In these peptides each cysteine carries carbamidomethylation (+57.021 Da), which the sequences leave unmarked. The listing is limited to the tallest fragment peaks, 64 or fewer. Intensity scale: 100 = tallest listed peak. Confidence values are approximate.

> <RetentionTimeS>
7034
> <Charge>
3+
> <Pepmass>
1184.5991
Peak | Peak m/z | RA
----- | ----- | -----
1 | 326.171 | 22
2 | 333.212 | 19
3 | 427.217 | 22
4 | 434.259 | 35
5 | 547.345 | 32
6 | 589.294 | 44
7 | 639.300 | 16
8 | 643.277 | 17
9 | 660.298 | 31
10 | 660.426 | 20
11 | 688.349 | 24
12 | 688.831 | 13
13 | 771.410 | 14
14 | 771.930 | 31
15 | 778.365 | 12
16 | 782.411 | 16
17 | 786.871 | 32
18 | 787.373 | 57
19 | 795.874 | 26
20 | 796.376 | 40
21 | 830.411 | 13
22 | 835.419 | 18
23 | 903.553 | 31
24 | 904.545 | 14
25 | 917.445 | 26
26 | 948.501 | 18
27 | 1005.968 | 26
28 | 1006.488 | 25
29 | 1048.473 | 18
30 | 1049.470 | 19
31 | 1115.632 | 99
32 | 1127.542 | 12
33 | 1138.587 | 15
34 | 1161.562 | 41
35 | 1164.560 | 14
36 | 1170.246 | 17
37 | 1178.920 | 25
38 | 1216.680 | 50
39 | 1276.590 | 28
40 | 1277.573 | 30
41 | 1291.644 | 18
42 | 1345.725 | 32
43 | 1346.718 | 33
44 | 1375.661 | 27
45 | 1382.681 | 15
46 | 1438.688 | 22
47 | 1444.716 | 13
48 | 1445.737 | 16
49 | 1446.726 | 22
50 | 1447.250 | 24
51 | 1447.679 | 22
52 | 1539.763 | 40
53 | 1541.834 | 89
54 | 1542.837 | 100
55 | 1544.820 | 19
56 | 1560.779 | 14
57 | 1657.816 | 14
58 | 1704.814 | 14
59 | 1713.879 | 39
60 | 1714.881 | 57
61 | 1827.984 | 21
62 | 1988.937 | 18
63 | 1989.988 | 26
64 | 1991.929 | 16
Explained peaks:
333.212  y3 +VSK
434.259  y4 +T
547.345  y5 +L
660.426  y6 +I
903.553  y9 +GSV
1115.632  y11 +PD
1216.680  y12 +T
1345.725  y13 +E
1541.834  y15 +PV
771.410  y15^2
1138.587  y22^2
1382.681  y26^2
1446.726  y27^2 +K
660.298  b6
917.445  b8 +KE
1048.473  b9 +M
1161.562  b10 +I
1276.590  b11 +D
1375.661  b12 +V
795.874  b14^2 +NT
1005.968  b18^2
643.277  b6-NH3
786.871  b14-H2O^2
787.373  b14-NH3^2
1178.920  prec-NH3^3
326.171  int. PVE
427.217  int. PVET
639.300  int. PVETPD
796.376  b14^2 iso1
1049.470  b9 iso1
1346.718  y13 iso1
1542.837  y15 iso1
Match: TAMENLKEMIDVNTIIGDPVETPDGSVILTVSK, carrying a sodium ion in place of a proton (+21.982 Da) at an undetermined site
P(correct): 0.90
Lower-ranked matches: -
Organism: Bacillus atrophaeus

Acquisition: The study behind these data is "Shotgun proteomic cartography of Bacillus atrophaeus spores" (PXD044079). Sample species: Bacillus atrophaeus ATCC 9372. Recorded for this sample: strain: ATCC 9372; material: spores; extract: SDS-PAGE single band, trypsin digest. Proteins were proteolysed with trypsin. Instrument = Q Exactive HF.